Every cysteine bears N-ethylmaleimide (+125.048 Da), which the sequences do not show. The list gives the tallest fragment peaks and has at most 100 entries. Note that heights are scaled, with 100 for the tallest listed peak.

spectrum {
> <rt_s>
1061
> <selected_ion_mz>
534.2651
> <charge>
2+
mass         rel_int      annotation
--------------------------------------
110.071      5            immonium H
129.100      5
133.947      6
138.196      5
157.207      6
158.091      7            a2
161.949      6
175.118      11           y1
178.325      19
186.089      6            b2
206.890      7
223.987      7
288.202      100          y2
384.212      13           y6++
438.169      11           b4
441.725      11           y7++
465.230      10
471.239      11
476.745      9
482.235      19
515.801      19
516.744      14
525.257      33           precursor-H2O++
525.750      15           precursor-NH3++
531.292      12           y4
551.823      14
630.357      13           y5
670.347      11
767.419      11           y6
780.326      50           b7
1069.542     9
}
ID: NADHVQDIR (99%)
Mass error: +0.1 ppm; Explained intensity: 63%; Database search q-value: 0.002; Termini: one end was not made by the enzyme

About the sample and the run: Species listed for the study: Yarrowia lipolytica and Rhodotorula toruloides. Digestion was done with trypsin. MS/MS fragmentation: HCD.